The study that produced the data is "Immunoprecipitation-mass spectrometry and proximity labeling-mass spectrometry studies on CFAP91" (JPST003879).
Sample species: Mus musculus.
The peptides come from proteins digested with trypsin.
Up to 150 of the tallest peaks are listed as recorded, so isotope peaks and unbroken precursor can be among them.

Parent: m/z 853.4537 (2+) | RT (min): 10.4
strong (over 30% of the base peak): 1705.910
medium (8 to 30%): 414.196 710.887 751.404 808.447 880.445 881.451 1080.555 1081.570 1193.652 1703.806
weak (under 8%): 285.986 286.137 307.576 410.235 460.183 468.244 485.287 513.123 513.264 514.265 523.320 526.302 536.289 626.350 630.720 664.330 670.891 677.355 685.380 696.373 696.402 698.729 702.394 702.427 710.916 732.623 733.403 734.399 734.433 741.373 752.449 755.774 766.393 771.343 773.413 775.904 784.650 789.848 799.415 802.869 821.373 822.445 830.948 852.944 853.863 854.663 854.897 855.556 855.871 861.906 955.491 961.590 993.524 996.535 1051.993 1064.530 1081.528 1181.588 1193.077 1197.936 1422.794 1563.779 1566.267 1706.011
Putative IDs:
#1 [+57.0215]-VEQVLSLEPQHELK 0.65
#2 VE[+57.0215]QVLSLEPQHELK 0.05
#3 other 0.30
Localization is not certain.
Measured neutral mass: 1704.893 Da
Ions assigned for the first candidate:
m/z 526.30: y4
m/z 751.40: y6
m/z 880.45: y7
m/z 993.52: y8
m/z 1080.56: y9
m/z 1193.65: y10
m/z 710.89: y12^2
m/z 286.14: b2
m/z 414.20: b3
m/z 513.26: b4
m/z 626.35: b5
m/z 955.49: b8
m/z 733.40: y6-H2O
m/z 766.39: y13-H2O^2
m/z 808.45: b7-H2O
m/z 468.24: internal LEPQ
m/z 514.27: b4 iso1
m/z 881.45: y7 iso1